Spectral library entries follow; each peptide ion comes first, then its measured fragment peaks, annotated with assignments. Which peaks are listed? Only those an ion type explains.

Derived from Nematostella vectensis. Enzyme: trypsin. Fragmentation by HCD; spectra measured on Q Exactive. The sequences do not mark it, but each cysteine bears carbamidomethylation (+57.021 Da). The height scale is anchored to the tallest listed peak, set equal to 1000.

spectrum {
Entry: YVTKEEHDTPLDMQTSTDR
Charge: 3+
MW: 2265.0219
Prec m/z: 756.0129
Peak	peak_mz	Abund	ion
1	175.119	363	y1
2	183.149	190	PL-CO internal
3	211.143	51	PL internal
4	230.149	48	TK internal
5	235.144	1000	a2
6	253.091	26	HD internal
7	263.139	294	b2
8	326.172	215	PLD internal
9	364.187	30	b3
10	391.197	26	y3
11	444.214	34	b7++
12	478.226	200	y4
13	501.727	106	b8++
14	543.242	99	b9-H2O++
15	552.252	188	b9++
16	579.271	470	y5
17	582.271	170	y10++
18	600.777	36	b10++
19	601.278	37	b10++ isotope
20	690.307	58	y12++
21	707.329	252	y6
22	714.831	127	b12++
23	750.341	113	precursor-NH3+++
24	823.348	49	y14++
25	838.374	466	y7
26	887.418	37	b7
27	953.402	471	y8
28	993.438	57	y17-H2O++
29	1002.455	241	b8
30	1066.476	168	y9
31	1085.482	58	b9-H2O
32	1103.489	164	b9
33	1163.536	553	y10
34	1264.576	104	y11
35	1379.617	42	y12
}
P(correct): 0.99

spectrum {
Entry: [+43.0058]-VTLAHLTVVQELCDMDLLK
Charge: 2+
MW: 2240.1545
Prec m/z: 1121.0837
Peak	peak_mz	Abund	ion
1	209.103	90	AH internal
2	223.155	85	HL-CO internal
3	226.118	213	b2-H2O
4	244.129	358	b2
5	251.150	195	HL internal
6	260.196	291	y2
7	276.065	72	CD internal
8	322.187	113	LAH internal
9	329.220	70	a3
10	339.202	354	b3-H2O
11	357.213	643	b3
12	373.280	319	y3
13	428.250	560	b4
14	488.308	167	y4
15	522.132	262	CDMD internal
16	537.315	223	a5
17	565.309	1000	b5
18	617.842	100	b11++
19	619.348	404	y5
20	650.397	74	a6
21	678.392	722	b6
22	761.431	197	b7-H2O
23	779.439	360	b7
24	860.498	427	b8-H2O
25	878.508	209	b8
26	894.408	202	y7
27	898.953	73	y15-NH3++
28	907.460	351	y15++
29	977.577	444	b9
30	1007.487	212	y8
31	1050.046	201	y18++
32	1105.639	124	b10
33	1112.080	160	precursor-H2O++
34	1112.575	276	precursor-NH3++
35	1136.531	192	y9
36	1234.676	168	b11
37	1247.565	175	y10-NH3
38	1264.590	279	y10
39	1347.759	173	b12
40	1363.659	608	y11
41	1462.725	308	y12
42	1563.774	913	y13
43	1622.828	89	b14
44	1676.859	437	y14
45	1813.919	273	y15
46	1884.953	112	y16
}
P(correct): 0.90